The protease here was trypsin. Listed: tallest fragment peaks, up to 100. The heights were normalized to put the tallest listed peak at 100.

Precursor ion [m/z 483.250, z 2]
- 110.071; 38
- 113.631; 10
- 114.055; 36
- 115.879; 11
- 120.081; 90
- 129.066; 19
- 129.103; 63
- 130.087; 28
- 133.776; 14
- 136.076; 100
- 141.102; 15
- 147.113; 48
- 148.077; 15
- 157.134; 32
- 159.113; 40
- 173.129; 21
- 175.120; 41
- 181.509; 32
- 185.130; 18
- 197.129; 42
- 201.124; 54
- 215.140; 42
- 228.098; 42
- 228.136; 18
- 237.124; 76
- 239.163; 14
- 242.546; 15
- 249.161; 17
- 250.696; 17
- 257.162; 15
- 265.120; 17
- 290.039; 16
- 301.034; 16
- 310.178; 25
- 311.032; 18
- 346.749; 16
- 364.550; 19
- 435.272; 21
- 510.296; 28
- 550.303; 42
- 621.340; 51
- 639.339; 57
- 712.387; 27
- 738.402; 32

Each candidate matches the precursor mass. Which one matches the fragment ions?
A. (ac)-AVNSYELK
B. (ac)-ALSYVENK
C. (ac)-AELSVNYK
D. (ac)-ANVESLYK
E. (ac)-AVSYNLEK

D
b and y ions matched: 3 for A, 2 for B, 3 for C, 7 for D and 2 for E.

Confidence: confident
Interpreted peaks:
* 114.055 = b1
* 129.103 = y1-H2O
* 130.087 = y1-NH3
* 136.076 = imm(Y)
* 147.113 = y1
* 228.098 = b2
* 310.178 = y2
* 510.296 = y4
* 639.339 = y5
* 738.402 = y6